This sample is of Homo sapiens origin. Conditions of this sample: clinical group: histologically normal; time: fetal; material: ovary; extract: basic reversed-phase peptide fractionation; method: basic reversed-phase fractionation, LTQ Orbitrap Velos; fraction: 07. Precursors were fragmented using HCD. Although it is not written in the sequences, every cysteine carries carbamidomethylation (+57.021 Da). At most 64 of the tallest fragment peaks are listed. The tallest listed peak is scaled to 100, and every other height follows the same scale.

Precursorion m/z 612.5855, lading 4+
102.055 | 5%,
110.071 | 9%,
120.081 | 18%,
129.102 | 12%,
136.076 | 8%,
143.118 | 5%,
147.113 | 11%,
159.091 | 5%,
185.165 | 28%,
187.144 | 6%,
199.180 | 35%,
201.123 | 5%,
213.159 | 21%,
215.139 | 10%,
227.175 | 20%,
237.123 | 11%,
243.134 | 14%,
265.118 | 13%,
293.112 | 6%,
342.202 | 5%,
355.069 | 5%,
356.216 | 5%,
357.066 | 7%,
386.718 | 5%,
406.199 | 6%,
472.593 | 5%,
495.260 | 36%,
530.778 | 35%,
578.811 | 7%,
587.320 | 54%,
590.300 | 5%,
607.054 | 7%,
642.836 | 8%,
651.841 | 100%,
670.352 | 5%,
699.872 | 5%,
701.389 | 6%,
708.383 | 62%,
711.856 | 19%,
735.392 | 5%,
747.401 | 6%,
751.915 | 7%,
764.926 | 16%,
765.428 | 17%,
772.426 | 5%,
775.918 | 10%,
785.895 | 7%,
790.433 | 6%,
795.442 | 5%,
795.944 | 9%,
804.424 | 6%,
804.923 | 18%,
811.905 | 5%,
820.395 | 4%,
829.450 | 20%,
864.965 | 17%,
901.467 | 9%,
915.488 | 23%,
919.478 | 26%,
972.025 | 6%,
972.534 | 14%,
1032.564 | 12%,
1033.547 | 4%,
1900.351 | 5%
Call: VLEYLTAEILELAGNASRDNKK
Match confidence: high, 99%
PTMs: none
Elemental formula: C107H179N29O36
Theoretical neutral mass: 2446.3068 Da
Matched intensity: 78%
From protein: Histone H2A type 1-A (H2AC1, Q96QV6)
Taxon: Homo sapiens
Assigned peaks: 147.113 y1, 495.260 y9²⁺, 530.778 y10²⁺, 587.320 y11²⁺, 651.841 y12²⁺, 708.383 y13²⁺, 472.593 y13³⁺, 764.926 y14²⁺, 829.450 y15²⁺, 864.965 y16²⁺, 915.488 y17²⁺, 972.025 y18²⁺, 213.159 b2, 342.202 b3, 790.433 b7, 919.478 b8, 1032.564 b9, 129.102 y1-H2O, 578.811 y11-NH3²⁺, 642.836 y12-H2O²⁺, 699.872 y13-NH3²⁺, 701.389 b6-H2O, 772.426 b7-H2O, 901.467 b8-H2O, 185.165 a2, 187.144 int(LT-CO), 199.180 int(IL-CO), 215.139 int(LT), 227.175 int(IL), 243.134 int(LE), 265.118 int(EY-CO), 293.112 int(EY), 356.216 int(EIL), 406.199 int(LEY), 102.055 imm E, 136.076 imm Y, 765.428 y14²⁺ 13C, 972.534 y18²⁺ 13C